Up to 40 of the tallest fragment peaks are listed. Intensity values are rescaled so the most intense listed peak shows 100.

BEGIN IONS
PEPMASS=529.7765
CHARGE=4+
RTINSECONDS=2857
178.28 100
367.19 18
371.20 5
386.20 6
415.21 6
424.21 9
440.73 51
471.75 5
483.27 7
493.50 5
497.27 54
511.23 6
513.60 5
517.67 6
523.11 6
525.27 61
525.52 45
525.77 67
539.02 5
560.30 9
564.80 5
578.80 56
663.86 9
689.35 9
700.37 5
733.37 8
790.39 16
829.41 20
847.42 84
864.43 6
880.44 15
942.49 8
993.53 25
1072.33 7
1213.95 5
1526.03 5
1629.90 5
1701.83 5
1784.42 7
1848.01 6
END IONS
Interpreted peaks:
b6++: 367.19
b9+++: 386.20
y8-H2O++: 415.21
y8++: 424.21
b7++: 440.73
y9-H2O++: 471.75
b8++: 497.27
precursor-H2O++++: 525.27
precursor-NH3++++: 525.52
precursor-NH3++++ iso1: 525.77
y5+: 560.30
b9++: 578.80
b11++: 663.86
y6+: 689.35
int(PNVEFL): 700.37
b6+: 733.37
y7+: 790.39
y8-H2O+: 829.41
y8+: 847.42
b15++: 864.43
b7+: 880.44
y9-H2O+: 942.49
b8+: 993.53
Assignment: RHPNVEFLYIGTENGLEK, 99%
Molecular formula: C95H146N26O29
Explained intensity: 76%
Protein: UDP-N-acetylglucosamine--N-acetylmuramyl-(pentapeptide) pyrophosphoryl-undecaprenol N-acetylglucosamine transferase (murG, P37585)
Protein positions: 27-44
Species: Bacillus subtilis
Residues the ladder does not order: R1-E6, N14-G15, L16-K18

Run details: Species: Bacillus subtilis subsp. subtilis str. 168. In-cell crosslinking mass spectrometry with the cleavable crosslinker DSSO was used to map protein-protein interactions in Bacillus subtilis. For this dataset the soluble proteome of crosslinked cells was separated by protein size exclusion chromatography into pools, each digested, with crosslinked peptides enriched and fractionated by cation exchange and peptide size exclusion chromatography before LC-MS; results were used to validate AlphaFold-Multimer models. Digest: trypsin. Instrument = Orbitrap Fusion Lumos.